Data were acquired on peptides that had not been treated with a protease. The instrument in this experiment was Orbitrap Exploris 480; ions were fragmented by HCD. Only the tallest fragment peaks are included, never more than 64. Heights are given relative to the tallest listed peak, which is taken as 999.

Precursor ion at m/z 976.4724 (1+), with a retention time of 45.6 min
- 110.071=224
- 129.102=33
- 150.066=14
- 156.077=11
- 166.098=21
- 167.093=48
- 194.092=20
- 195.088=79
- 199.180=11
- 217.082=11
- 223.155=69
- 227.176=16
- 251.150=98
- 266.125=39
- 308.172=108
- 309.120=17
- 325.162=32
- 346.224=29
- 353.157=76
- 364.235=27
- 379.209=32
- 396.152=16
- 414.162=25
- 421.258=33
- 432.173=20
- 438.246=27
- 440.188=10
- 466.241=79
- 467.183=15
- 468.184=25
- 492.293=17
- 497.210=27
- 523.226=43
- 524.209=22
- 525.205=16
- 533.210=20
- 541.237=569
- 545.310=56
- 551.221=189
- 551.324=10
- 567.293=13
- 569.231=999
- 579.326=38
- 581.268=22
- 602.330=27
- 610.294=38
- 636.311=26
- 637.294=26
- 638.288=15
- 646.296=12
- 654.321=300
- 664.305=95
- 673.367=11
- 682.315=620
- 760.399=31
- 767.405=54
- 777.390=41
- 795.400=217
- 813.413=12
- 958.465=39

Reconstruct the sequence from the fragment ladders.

Precursor (1+) at m/z 976.4724: neutral mass 975.465 Da.

y ladder, starting at 19.018 for water plus a proton, read from the C-terminus:
y? 545.310: +526.292 = a gap, left open
y? 602.330: +57.020 = G
y? 673.367: +71.037 = A
y? 760.399: +87.032 = S
Step from the last y ion to MH+: 216.07 = a gap that may be D + T, or E + S (this step gives no order)

The b ladder begins at 1.007 (a proton) and is read from the N-terminus:
b2 217.082: +216.075 = a gap that may be D + T, or E + S (this step gives no order)
b? 432.173: +215.091 = a gap that may be N + T, or Q + S (this step gives no order)
b? 569.231: +137.058 = H
b? 682.315: +113.084 = L/I
b? 795.400: +113.085 = L/I
Last b ion to whole peptide (MH+, less water): 163.06 = Y

That gives <gap 216.075>SAGHLLY; these steps do not settle the rest. L = Leu or Ile.

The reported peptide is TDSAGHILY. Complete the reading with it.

Gap 216.075 -> TD (216.075)
Calculated mass 975.466 Da; observed 975.465 Da.

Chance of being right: 0.99
Peak identities: y4 545.310; y5 +G 602.330; y6 +A 673.367; y7 +S 760.399; b2 +TD 217.082; b5 +SAG 432.173; b6 +H 569.231; b7 +I 682.315; b8 +L 795.400; b5-H2O 414.162; b6-H2O 551.221; b7-H2O 664.305; b8-H2O 777.390; a6 541.237; a7 654.321; a8 767.405; parent-H2O 958.465; int GH-CO 167.093; int GH 195.088; int IL-CO 199.180; int HI-CO 223.155; int IL 227.176; int HI 251.150; int AGH 266.125; int GHI 308.172; int SAGH 353.157; int HIL 364.235; int AGHI 379.209; int GHIL 421.258; immonium H 110.071